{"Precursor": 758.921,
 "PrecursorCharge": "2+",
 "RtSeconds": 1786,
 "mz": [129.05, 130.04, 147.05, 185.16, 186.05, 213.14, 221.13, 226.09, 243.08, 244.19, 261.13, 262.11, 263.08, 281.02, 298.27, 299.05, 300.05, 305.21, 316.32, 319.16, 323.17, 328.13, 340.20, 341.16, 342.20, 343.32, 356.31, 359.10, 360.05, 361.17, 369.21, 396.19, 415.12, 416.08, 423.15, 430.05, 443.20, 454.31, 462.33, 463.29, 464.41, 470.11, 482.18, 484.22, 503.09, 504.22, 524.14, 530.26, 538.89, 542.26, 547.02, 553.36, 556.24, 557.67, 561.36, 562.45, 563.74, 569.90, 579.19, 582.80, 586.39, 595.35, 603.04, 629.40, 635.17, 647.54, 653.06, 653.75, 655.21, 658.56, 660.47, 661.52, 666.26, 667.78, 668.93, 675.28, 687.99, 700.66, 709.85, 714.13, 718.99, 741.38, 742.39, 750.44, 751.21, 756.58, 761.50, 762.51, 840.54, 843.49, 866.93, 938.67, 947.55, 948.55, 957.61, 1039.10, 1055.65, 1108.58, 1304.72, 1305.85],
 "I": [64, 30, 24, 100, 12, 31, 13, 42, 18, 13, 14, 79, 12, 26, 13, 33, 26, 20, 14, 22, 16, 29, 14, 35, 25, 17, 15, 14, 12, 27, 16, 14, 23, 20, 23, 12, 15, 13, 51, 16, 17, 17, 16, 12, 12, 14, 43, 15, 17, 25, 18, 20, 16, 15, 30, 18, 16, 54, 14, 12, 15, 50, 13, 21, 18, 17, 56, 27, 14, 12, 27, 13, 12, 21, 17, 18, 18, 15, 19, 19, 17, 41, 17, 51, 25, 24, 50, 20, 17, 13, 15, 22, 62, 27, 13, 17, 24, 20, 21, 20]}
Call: VIDNKWTVVTVDK
Probability correct: 0.99
Molecular formula: C69H113N17O21
Calculated monoisotopic mass: 1515.8297 Da
Share of listed intensity explained: 38%
Protein match: Methionine aminopeptidase (map, B8I801)
Species: Ruminiclostridium cellulolyticum
Precursor neutral mass: 1515.827 Da
Peak labels:
mz,ion
129.05,y(1)-18
147.05,y(1)
185.16,a(2)
213.14,b(2)
262.11,y(2)
328.13,b(3)
361.17,y(3)
462.33,y(4)
463.29,y(4) isotope
542.26,a(5)
553.36,b(5)-17
561.36,y(5)
595.35,y(10)(2+)
653.06,y(11)(2+)
660.47,y(6)
661.52,y(6) isotope
756.58,b(6)
761.50,y(7)
762.51,y(7) isotope
947.55,y(8)
948.55,y(8) isotope
1055.65,b(9)
1304.72,y(11)
1305.85,y(11) isotope

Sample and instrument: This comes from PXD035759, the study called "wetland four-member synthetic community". Protein cleavage by trypsin. Instrument = LTQ Orbitrap Elite; fragmentation = HCD. Fragment masses are of low resolution, good to about 0.5 m/z.